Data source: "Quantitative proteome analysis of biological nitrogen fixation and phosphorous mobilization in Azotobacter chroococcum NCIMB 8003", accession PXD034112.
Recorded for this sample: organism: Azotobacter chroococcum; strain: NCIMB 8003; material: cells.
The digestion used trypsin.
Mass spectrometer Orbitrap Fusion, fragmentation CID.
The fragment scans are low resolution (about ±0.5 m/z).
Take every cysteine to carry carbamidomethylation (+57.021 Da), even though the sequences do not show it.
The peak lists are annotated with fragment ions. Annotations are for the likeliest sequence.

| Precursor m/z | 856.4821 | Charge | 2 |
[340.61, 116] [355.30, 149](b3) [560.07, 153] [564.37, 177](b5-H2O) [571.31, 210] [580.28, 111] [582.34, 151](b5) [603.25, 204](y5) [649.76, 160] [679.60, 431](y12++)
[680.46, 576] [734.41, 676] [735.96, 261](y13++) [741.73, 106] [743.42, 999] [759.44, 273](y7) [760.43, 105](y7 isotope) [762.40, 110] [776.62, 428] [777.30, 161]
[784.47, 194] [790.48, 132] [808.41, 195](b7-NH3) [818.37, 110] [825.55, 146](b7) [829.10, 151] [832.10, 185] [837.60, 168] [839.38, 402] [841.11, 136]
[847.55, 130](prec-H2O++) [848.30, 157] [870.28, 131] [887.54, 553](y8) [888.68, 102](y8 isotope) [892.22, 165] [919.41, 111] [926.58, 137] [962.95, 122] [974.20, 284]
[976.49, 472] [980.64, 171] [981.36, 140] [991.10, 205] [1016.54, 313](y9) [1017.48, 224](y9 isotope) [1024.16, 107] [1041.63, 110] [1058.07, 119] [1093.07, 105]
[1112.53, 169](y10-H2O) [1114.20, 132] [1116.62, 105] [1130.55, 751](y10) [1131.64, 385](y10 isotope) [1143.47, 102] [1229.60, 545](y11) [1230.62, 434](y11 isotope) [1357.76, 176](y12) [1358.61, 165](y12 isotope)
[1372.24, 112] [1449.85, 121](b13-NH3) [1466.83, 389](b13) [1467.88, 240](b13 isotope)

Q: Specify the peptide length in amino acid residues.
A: Its length is 15 residues.

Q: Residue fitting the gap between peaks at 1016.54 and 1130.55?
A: The spacing of 114.01 matches asparagine (N), whose residue mass is 114.04.

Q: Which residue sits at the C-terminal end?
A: The residue is arginine (R).

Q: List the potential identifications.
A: LQIKVNEQGVIEDAR
ID confidence: 0.99

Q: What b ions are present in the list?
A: b3, b5, b7 and b13.

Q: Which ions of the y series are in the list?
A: y5, y7, y8, y9, y10, y11, y12 and y13.

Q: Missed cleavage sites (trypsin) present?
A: n = 1; after K4.

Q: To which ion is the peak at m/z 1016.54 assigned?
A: The signal at m/z 1016.54 corresponds to y9, namely the last 9 residues (EQGVIEDAR), charge 1+.